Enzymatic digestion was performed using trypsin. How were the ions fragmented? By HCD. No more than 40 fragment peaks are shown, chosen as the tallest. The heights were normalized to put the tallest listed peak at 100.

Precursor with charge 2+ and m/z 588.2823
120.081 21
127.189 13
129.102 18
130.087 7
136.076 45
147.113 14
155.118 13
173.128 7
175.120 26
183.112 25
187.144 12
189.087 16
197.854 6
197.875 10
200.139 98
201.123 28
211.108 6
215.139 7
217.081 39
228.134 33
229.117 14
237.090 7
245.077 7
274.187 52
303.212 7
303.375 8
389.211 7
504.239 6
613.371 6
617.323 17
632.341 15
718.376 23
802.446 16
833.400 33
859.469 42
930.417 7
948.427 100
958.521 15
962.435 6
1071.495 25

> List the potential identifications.
NLDDTIDDVR
Conf.: 99%

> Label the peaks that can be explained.
175.120 = y1, 274.187 = y2, 389.211 = y3, 504.239 = y4, 617.323 = y5, 718.376 = y6, 833.400 = y7, 948.427 = y8, 228.134 = b2, 930.417 = y8-H2O, 211.108 = b2-NH3, 200.139 = a2, 187.144 = internal TI-CO, 189.087 = internal DT-CO, 201.123 = internal LD-CO, 215.139 = internal TI, 217.081 = internal DT, 229.117 = internal LD

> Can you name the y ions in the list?
y1, y2, y3, y4, y5, y6, y7 and y8.

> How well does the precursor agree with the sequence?
The expected m/z is 588.2806, making the error +2.9 ppm.

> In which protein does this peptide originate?
Polyadenylate-binding protein 4 (PABPC4, A0A2B4RIA2), residues 258 to 267.